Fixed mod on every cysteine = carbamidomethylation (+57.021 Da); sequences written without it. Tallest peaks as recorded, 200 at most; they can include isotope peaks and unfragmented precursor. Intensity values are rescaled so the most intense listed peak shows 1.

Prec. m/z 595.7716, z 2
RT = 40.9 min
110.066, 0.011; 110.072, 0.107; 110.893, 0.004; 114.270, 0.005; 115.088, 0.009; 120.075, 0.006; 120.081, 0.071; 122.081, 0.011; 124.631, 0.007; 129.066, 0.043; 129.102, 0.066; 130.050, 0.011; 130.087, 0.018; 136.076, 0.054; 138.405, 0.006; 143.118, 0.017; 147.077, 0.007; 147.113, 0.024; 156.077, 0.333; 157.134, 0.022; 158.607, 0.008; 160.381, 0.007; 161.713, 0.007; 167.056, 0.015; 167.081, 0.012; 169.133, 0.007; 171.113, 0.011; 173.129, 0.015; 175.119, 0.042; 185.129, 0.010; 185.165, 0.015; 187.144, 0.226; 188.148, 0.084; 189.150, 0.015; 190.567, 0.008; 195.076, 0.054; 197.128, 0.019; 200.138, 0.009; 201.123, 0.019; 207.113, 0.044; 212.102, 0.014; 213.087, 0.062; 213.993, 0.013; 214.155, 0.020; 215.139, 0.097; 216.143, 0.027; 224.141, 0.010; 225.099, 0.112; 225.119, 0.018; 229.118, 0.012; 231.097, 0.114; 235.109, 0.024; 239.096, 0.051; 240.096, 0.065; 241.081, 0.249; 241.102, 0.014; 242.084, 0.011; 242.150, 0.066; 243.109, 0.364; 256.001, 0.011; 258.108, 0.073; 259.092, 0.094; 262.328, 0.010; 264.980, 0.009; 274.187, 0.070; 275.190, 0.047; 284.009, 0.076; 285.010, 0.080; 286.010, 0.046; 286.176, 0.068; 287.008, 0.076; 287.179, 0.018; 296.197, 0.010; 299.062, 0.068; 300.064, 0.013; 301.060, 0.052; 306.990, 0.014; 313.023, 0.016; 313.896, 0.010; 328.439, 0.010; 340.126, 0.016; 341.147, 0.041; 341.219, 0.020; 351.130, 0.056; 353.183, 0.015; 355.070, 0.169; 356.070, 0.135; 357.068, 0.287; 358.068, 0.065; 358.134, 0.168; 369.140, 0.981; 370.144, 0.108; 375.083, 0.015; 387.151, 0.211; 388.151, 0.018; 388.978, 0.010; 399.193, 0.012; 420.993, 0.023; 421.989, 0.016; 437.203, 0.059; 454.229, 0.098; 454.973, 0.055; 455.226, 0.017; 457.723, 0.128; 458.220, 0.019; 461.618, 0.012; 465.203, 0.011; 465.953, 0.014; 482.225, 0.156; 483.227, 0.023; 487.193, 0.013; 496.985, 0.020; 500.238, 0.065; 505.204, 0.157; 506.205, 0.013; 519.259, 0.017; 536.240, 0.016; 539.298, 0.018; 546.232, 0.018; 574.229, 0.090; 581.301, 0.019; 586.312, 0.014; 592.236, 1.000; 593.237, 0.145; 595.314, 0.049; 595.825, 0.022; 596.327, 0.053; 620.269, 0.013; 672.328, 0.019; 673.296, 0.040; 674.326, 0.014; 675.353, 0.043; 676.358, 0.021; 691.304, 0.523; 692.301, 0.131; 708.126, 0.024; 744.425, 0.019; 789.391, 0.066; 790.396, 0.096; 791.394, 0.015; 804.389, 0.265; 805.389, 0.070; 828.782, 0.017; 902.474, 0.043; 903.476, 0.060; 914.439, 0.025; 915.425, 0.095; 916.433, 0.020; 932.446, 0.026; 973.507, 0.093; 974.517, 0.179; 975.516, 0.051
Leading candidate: EEQLVSFDSH [99%]
Elemental formula: C51H75N13O20
Explained intensity: 61%
Backbone bonds with an ion: 8 of 9
Protein match: Syntaxin-12 (STX12, Q86Y82)
Taxon: Homo sapiens
Neutral mass: 1189.529 Da
Fragment annotation:
  110.07 immonium H
  120.08 immonium F
  156.08 y1
  207.11 int. SF-CO
  214.16 int. QL-CO
  225.10 y2-H2O
  231.10 a2
  235.11 int. SF
  240.10 int. EQ-H2O
  241.08 b2-H2O
  241.10 int. EQ-H2O iso1
  242.08 b2-H2O iso1
  242.15 int. QL
  243.11 y2
  258.11 int. EQ
  259.09 b2
  340.13 y3-H2O
  341.22 int. QLV
  358.13 y3
  369.14 b3-H2O
  370.14 b3-H2O iso1
  387.15 b3
  388.15 b3 iso1
  457.72 y8-H2O^2+
  458.22 y8-H2O^2+ iso1
  482.23 b4-H2O
  483.23 b4-H2O iso1
  487.19 y4-H2O
  500.24 b4
  505.20 y4
  506.21 y4 iso1
  574.23 y5-H2O
  592.24 y5
  593.24 y5 iso1
  673.30 y6-H2O
  691.30 y6
  692.30 y6 iso1
  804.39 y7
  805.39 y7 iso1
  914.44 y8-H2O
  915.43 y8-NH3
  916.43 y8-NH3 iso1
  932.45 y8

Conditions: The sample comes from Homo sapiens. Tandem mass spectra were obtained by HCD.